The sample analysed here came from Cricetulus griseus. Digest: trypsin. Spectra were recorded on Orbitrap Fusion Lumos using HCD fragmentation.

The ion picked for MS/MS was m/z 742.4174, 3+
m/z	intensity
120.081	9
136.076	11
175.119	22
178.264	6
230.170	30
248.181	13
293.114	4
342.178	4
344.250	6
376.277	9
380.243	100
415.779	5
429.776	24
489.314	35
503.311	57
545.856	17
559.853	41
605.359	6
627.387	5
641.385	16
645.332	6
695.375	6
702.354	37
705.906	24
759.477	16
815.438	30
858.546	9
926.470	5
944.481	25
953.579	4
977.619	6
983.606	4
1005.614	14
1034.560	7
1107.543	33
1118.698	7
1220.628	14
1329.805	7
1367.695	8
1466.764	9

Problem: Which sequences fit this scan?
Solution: (tmt)-K(tmt)GDVFLYEIGGNIGER
Match confidence: near certain, 99%

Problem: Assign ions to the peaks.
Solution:
175.119 y1+
645.332 y6+
702.354 y7+
815.438 y8+
944.481 y9+
1107.543 y10+
1220.628 y11+
1367.695 y12+
1466.764 y13+
759.477 b3+
380.243 b3++
858.546 b4+
429.776 b4++
1005.614 b5+
503.311 b5++
1118.698 b6+
559.853 b6++
641.385 b7++
705.906 b8++
926.470 y9-H2O+
977.619 a5+
293.114 int YE
342.178 int IGGN
120.081 imm F
136.076 imm Y
230.170 tag ion

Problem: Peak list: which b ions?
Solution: b3, b4, b5, b6, b7 and b8.

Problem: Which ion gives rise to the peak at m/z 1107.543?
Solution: Ion: y10+. m/z: 1107.543. Corresponds to the last 10 residues (YEIGGNIGER), charge 1+.

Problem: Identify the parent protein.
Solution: Rho GTPase-activating protein 18 (LOC103158731, A0A8C2LG22), residues 624 to 639; the same sequence is also encoded elsewhere (other genes: 1).

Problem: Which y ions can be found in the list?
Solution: y1, y6, y7, y8, y9, y10, y11, y12 and y13.